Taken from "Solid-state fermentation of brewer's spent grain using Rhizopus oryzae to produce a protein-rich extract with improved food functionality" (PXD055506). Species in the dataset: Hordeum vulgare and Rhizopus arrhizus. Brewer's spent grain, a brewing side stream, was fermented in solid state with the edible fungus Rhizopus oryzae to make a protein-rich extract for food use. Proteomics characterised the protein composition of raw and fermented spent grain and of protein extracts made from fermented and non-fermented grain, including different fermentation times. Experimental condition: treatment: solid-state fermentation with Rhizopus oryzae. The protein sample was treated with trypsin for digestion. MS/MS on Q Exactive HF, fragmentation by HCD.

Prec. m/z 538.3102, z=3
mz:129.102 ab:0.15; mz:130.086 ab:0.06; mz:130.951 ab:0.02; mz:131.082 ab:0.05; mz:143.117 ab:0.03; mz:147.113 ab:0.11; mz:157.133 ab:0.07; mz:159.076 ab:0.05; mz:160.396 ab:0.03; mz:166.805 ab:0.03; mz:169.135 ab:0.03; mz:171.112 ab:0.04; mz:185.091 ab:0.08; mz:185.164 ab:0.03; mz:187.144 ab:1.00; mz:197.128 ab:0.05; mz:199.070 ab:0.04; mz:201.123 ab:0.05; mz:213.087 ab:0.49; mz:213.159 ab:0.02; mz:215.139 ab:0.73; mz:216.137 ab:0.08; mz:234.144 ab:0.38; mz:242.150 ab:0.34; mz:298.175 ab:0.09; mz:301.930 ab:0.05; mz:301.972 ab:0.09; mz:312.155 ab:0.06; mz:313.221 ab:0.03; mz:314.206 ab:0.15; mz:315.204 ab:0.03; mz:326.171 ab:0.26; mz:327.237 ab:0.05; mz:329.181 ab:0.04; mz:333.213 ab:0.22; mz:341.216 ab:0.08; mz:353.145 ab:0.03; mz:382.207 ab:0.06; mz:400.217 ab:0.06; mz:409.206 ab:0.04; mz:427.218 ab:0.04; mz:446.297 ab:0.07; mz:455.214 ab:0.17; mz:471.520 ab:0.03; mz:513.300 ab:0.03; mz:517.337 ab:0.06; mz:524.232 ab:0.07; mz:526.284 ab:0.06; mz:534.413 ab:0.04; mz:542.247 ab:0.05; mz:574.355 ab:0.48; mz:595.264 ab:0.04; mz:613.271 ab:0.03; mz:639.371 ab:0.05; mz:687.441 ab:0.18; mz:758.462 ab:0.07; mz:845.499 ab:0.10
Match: TLVPDIESALGAIVSK (confidence 99%)
Chemical formula: C72H125N17O24
Theoretical neutral mass: 1611.9083 Da
Matched intensity: 82%
Backbone bonds with an ion: 11 of 15
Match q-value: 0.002
Ions assigned: 129.10 -> y1-H2O | 130.09 -> y1-NH3 | 131.08 -> internal SA-CO | 143.12 -> internal LG-CO | 147.11 -> y1 | 159.08 -> internal SA | 171.11 -> internal LG | 185.09 -> internal PD-CO | 185.16 -> internal LV-CO | 187.14 -> a2 | 197.13 -> b2-H2O | 213.09 -> internal PD | 213.16 -> internal LV | 215.14 -> b2 | 216.14 -> y2-H2O | 234.14 -> y2 | 242.15 -> internal ALG | 312.16 -> internal VPD | 314.21 -> b3 | 315.20 -> y3-H2O | 326.17 -> internal PDI | 329.18 -> internal SALG | 333.21 -> y3 | 341.22 -> internal GAIV | 446.30 -> y4 | 455.21 -> internal PDIE | 517.34 -> y5 | 526.28 -> b5 | 542.25 -> internal PDIES | 574.36 -> y6 | 639.37 -> b6 | 687.44 -> y7